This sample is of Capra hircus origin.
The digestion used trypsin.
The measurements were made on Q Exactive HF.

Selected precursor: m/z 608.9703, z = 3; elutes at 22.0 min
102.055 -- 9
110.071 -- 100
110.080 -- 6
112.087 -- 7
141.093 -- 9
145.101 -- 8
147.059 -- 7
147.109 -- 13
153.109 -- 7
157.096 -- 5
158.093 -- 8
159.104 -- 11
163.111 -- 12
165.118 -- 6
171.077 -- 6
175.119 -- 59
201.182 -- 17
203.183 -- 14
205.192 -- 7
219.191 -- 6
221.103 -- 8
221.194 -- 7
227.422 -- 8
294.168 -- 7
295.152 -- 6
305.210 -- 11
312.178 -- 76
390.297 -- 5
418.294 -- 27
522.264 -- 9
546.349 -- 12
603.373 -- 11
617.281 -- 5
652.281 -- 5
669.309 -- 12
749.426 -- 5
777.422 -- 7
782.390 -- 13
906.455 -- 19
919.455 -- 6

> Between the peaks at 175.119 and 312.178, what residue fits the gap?
Peak-to-peak difference 137.059; matches histidine (H), residue mass 137.059.

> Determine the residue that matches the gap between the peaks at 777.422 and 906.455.
The two peaks differ by 129.033; this matches glutamate (E), residue mass 129.043.

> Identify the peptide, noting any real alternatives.
[iTRAQ8plex]-IQGC[Propionamide]EHLQNDHR
P(correct): 90%
Other possibilities: none

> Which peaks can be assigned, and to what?
175.119: y1, 312.178: y2, 669.309: y5, 782.390: y6, 919.455: y7, 418.294: b1, 546.349: b2, 603.373: b3, 777.422: b4, 906.455: b5, 522.264: b6^2, 158.093: y1-NH3, 294.168: y2-H2O, 295.152: y2-NH3, 652.281: y5-NH3, 390.297: a1, 749.426: a4, 102.055: imm E, 110.071: imm H, 112.087: imm R-NH3, 305.210: tag ion

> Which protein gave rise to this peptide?
Tensin 3 (TNS3, A0A452GB96), residues 398 to 409; number of other genes with the same peptide: 1.